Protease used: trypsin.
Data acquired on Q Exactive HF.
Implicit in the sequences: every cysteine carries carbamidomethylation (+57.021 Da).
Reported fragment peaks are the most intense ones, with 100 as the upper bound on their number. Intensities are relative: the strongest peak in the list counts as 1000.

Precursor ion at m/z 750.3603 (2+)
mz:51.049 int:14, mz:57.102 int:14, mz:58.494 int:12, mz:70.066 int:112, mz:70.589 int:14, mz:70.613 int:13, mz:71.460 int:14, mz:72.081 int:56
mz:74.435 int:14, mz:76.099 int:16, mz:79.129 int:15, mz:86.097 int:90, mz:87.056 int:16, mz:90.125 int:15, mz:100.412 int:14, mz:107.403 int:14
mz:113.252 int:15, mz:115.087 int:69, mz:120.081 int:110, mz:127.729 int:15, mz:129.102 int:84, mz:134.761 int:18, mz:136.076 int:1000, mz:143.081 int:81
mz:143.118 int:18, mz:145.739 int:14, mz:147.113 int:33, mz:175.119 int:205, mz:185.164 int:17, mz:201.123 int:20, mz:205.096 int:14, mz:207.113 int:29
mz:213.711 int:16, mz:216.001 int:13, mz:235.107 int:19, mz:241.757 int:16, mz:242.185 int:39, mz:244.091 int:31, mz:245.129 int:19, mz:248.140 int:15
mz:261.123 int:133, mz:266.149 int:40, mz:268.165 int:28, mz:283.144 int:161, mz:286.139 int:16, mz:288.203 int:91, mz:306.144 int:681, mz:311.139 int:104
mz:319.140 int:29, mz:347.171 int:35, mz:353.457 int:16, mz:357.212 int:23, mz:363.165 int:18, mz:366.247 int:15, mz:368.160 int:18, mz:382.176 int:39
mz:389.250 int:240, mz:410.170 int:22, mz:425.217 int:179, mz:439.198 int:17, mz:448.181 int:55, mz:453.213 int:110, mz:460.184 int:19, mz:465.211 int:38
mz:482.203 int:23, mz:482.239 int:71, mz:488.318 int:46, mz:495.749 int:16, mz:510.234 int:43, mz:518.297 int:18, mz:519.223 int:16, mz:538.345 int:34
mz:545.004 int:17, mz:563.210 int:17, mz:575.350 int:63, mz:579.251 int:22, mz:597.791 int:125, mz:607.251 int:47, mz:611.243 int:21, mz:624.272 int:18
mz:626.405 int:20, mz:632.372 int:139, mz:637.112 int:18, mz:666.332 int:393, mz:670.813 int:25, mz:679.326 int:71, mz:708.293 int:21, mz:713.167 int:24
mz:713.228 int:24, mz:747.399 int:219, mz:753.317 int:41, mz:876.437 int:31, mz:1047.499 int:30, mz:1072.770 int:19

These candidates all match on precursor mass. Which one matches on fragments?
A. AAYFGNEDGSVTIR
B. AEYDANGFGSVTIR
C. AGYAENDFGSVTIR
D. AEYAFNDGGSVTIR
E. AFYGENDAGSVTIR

Answer: A

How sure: almost certain
Fragment assignments: 72.081 imm V, 86.097 imm L/I, 87.056 imm N, 115.087 a2, 120.081 imm F, 136.076 imm Y, 143.081 b2, 175.119 y1, 201.123 int. VT, 205.096 int. FG, 207.113 int. AY-CO, 235.107 int. AY, 244.091 int. NE, 283.144 int. YF-CO, 288.203 y2, 306.144 b3, 311.139 int. YF, 319.140 int. FGN, 368.160 int. YFG, 382.176 int. AYF, 389.250 y3, 425.217 a4, 439.198 int. AYFG, 448.181 int. FGNE, 453.213 b4, 482.203 int. YFGN, 482.239 a5, 488.318 y4, 495.749 y9(2+), 510.234 b5, 575.350 y5, 597.791 y11(2+), 607.251 b6-NH3, 624.272 b6, 632.372 y6, 670.813 y12-NH3(2+), 679.326 y12(2+), 747.399 y7, 753.317 b7, 876.437 y8, 1047.499 y10